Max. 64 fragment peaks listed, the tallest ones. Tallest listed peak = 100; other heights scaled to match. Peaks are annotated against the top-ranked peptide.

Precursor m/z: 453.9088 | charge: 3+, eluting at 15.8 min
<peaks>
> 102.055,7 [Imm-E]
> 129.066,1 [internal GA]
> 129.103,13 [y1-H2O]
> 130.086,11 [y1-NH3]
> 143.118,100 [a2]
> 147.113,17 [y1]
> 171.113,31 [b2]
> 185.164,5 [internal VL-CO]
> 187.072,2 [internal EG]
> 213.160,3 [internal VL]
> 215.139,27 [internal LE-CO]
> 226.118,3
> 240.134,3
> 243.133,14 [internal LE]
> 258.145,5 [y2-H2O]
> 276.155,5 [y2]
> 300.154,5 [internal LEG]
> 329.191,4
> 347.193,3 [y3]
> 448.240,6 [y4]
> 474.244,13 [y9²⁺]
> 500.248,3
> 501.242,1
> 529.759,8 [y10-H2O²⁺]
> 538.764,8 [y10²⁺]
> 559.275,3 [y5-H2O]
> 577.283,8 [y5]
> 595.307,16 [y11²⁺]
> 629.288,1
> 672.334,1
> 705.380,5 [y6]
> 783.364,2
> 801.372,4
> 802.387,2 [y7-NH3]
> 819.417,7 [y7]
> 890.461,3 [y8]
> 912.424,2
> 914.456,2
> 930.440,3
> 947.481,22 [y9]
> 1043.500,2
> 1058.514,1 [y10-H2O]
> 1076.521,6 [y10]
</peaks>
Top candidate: AVLEGANKETAEK
Chance of being right: 99%
PTMs: none
Theoretical neutral mass: 1358.7042 Da
Precursor mass error: +0.3 ppm
Cleavages seen: 11 of 12
Precursor neutral mass: 1358.705 Da
Order taken from the database: A1-V2

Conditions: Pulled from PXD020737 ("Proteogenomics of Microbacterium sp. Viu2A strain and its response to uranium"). Organism: Microbacterium sp. Sample details: strain: Viu2A. Proteolysis: trypsin. Measured on Q Exactive HF.